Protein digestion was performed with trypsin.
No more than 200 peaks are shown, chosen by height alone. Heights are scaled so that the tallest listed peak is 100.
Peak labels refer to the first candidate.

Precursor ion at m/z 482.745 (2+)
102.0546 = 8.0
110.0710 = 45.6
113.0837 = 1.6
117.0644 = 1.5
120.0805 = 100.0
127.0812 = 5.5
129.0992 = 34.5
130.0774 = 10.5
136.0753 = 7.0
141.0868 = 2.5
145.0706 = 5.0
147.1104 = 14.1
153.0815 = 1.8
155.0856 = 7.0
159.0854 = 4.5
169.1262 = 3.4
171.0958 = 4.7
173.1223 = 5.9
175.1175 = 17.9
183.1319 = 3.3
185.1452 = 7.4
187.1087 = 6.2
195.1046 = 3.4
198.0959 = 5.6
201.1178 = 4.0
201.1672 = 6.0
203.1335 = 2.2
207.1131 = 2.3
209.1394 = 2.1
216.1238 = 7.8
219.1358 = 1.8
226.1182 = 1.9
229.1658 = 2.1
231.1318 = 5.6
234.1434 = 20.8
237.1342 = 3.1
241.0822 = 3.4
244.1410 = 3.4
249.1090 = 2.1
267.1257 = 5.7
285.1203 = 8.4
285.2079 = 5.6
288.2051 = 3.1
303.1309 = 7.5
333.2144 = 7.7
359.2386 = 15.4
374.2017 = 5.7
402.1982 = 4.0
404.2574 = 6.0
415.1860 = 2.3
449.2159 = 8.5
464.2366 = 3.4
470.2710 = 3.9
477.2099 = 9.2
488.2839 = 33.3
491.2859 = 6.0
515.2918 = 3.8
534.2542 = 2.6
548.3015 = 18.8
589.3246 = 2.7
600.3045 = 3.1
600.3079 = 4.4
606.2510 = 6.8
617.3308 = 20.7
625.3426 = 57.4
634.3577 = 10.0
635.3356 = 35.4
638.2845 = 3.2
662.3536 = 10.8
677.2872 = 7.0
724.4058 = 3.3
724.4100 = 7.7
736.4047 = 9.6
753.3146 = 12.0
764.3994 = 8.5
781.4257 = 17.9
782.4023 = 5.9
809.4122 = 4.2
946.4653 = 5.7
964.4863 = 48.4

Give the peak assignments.
625.34	y5
964.49	prec
110.07	imm H
488.28	y4
175.12	y1
359.24	y3
477.21	b4
449.22	a4
102.05	imm E
724.41	y6
677.29	b6
606.25	b5
470.27	y4-H2O
241.08	b2
288.21	y2

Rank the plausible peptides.
[Gln->pyro-Glu]-QEVHEAIR
Conf.: very strong
Other possibilities: none
Apparently also in the isolation window: KKEEFFSGSAVSK [z=3] - y2 234.14, y3 333.21, y5 491.29, y6 548.30, y7 635.34, b5 662.35, y8 782.40